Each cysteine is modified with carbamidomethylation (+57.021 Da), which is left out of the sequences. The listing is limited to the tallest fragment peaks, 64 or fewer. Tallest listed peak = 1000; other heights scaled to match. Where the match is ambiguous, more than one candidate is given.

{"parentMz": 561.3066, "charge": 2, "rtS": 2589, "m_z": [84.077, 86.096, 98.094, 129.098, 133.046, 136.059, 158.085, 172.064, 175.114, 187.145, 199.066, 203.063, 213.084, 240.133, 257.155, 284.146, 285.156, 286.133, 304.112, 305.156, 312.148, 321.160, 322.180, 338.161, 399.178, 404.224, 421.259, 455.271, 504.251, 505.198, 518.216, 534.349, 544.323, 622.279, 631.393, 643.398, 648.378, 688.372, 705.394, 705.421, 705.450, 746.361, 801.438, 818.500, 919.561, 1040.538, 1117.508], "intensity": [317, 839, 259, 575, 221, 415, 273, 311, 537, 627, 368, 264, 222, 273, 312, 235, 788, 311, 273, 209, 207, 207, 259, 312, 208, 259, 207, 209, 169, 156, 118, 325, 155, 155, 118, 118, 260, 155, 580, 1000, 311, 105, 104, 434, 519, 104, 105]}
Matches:
#1 SDTLGNLVFR, 99%
Elemental formula: C49H80N14O16; Calculated monoisotopic mass: 1120.5877 Da; Precursor mass error: +9.8 ppm; Explained intensity: 45%; Source protein: Succinyl-CoA:3-ketoacid coenzyme A transferase subunit A (scoA, P56006); Protein's organism: Helicobacter pylori
Explained peaks:
175.114 → y(1)
322.180 → y(2)
421.259 → y(3)
534.349 → y(4)
648.378 → y(5)
705.394 → y(6)
818.500 → y(7)
919.561 → y(8)
203.063 → b(2)
304.112 → b(3)
158.085 → y(1)-NH3
305.156 → y(2)-NH3
404.224 → y(3)-NH3
688.372 → y(6)-NH3
801.438 → y(7)-NH3
399.178 → b(4)-H2O
285.156 → int. LGN
86.096 → immonium L/I

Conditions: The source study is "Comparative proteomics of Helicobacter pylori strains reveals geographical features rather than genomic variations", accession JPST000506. The sample: organism: Helicobacter pylori. The proteins had been digested by trypsin.